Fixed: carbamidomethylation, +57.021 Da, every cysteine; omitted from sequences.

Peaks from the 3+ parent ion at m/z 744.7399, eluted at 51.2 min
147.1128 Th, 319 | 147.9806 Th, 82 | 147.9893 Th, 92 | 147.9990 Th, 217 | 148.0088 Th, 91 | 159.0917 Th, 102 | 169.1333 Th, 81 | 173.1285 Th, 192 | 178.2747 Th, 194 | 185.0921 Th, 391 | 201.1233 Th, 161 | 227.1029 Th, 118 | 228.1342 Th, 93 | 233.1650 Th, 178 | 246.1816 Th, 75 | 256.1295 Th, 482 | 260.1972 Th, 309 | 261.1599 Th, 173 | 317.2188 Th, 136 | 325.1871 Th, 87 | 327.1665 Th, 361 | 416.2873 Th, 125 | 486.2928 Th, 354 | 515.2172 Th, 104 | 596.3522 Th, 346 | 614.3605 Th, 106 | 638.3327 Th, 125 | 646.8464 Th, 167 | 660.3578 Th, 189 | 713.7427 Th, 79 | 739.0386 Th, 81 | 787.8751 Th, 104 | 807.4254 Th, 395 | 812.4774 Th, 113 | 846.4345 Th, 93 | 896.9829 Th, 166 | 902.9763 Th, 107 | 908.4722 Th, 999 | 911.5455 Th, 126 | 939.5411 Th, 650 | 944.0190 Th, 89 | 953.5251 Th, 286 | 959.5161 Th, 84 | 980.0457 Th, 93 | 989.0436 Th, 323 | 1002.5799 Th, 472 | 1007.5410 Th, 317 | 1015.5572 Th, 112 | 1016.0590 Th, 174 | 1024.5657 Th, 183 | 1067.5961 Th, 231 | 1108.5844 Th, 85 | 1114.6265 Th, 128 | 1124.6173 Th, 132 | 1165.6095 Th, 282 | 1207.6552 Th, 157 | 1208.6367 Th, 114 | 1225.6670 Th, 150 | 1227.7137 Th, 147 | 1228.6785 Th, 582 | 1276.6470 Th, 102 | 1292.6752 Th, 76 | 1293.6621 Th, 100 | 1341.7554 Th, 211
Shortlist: {"(ac)-AAAALRFPVQGTVTFEDVAVK": 0.99}
Elemental formula: C102H162N26O30
Calculated mass: 2231.1950 Da
Mass error: +1.3 ppm
Explained intensity: 64%
Species: Homo sapiens
Precursor neutral mass: 2231.198 Da
Assigned peaks:
147.1128 Th, 319 y1 | 147.9806 Th, 82 unknown | 147.9893 Th, 92 unknown | 147.9990 Th, 217 unknown | 148.0088 Th, 91 unknown | 159.0917 Th, 102 unknown | 169.1333 Th, 81 unknown | 173.1285 Th, 192 TV-CO internal | 178.2747 Th, 194 unknown | 185.0921 Th, 391 b2 | 201.1233 Th, 161 TV internal | 227.1029 Th, 118 unknown | 228.1342 Th, 93 a3 | 233.1650 Th, 178 unknown | 246.1816 Th, 75 y2 | 256.1295 Th, 482 b3 | 260.1972 Th, 309 unknown | 261.1599 Th, 173 unknown | 317.2188 Th, 136 y3 | 325.1871 Th, 87 PVQ internal | 327.1665 Th, 361 b4 | 416.2873 Th, 125 y4 | 486.2928 Th, 354 unknown | 515.2172 Th, 104 unknown | 596.3522 Th, 346 b6 | 614.3605 Th, 106 unknown | 638.3327 Th, 125 y12-H2O++ | 646.8464 Th, 167 unknown | 660.3578 Th, 189 y6 | 713.7427 Th, 79 unknown | 739.0386 Th, 81 unknown | 787.8751 Th, 104 unknown | 807.4254 Th, 395 y7 | 812.4774 Th, 113 unknown | 846.4345 Th, 93 unknown | 896.9829 Th, 166 y16++ | 902.9763 Th, 107 unknown | 908.4722 Th, 999 y8 | 911.5455 Th, 126 a9 | 939.5411 Th, 650 b9 | 944.0190 Th, 89 unknown | 953.5251 Th, 286 y17++ | 959.5161 Th, 84 unknown | 980.0457 Th, 93 y18-H2O++ | 989.0436 Th, 323 y18++ | 1002.5799 Th, 472 unknown | 1007.5410 Th, 317 y9 | 1015.5572 Th, 112 y19-H2O++ | 1016.0590 Th, 174 y19-H2O++ 13C | 1024.5657 Th, 183 y19++ | 1067.5961 Th, 231 b10 | 1108.5844 Th, 85 y10 | 1114.6265 Th, 128 unknown | 1124.6173 Th, 132 b11 | 1165.6095 Th, 282 y11 | 1207.6552 Th, 157 b12-H2O | 1208.6367 Th, 114 b12-NH3 | 1225.6670 Th, 150 b12 | 1227.7137 Th, 147 unknown | 1228.6785 Th, 582 unknown | 1276.6470 Th, 102 y12-NH3 | 1292.6752 Th, 76 unknown | 1293.6621 Th, 100 y12 | 1341.7554 Th, 211 unknown

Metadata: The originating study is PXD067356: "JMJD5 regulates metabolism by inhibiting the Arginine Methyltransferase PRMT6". Organisms in this study: Homo sapiens and Mus musculus. The sample: genotype: JMJD5 wild type. Protease used: trypsin. Note that the data were acquired on Orbitrap Fusion Lumos with HCD fragmentation.